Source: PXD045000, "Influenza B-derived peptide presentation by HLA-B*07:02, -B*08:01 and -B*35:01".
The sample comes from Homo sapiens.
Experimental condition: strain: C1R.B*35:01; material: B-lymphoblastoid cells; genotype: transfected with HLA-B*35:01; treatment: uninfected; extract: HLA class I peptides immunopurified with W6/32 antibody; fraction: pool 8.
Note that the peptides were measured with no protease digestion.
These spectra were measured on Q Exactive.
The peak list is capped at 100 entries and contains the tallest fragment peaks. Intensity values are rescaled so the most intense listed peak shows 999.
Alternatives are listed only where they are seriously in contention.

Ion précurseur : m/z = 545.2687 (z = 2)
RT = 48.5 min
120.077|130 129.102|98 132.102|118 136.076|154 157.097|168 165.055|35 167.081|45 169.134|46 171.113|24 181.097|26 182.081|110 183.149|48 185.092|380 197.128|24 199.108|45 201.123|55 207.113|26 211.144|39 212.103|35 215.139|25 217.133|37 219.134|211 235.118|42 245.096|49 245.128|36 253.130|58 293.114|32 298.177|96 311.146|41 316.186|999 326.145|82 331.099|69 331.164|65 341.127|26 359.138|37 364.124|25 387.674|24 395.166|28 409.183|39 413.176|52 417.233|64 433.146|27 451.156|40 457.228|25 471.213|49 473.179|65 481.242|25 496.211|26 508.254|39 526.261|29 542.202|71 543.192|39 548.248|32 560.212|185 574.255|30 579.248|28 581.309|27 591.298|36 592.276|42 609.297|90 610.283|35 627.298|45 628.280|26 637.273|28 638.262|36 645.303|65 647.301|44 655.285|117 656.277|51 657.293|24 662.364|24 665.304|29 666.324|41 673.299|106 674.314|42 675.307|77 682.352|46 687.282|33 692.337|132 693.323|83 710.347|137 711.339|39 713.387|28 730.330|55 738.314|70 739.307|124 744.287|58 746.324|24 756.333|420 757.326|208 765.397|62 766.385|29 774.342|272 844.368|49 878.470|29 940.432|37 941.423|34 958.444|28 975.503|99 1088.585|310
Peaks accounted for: 132.102: y1, 157.097: int(PS-CO), 167.081: int(PS-H2O), 171.113: int(TP-CO), 181.097: b2-CH4SO, 185.092: int(PS), 197.128: int(LT-H2O), 199.108: int(TP), 201.123: y2-H2O, 212.103: int(PN), 215.139: int(LT), 219.134: y2, 245.096: b2, 298.177: y3-H2O, 316.186: y3, 326.145: int(PNN), 341.127: b3-H2O, 359.138: b3, 409.183: b4-CH4SO, 413.176: int(PNNS), 417.233: y4, 473.179: b4, 496.211: b5-CH4SO, 526.261: int(PNNSL), 542.202: b5-H2O, 543.192: b5-NH3, 560.212: b5, 609.297: b6-CH4SO, 645.303: a6, 655.285: b6-H2O, 673.299: b6, 710.347: b7-CH4SO, 713.387: y7-H2O, 756.333: b7-H2O, 774.342: b7
What it could be:
- M(ox)PNNSLTPSL 99%
PTMs: oxidation on M1 | Calculated mass: 1088.5172 Da | Explained intensity: 54% | Species: Homo sapiens | Order not fixed by the main ion series: M1-P2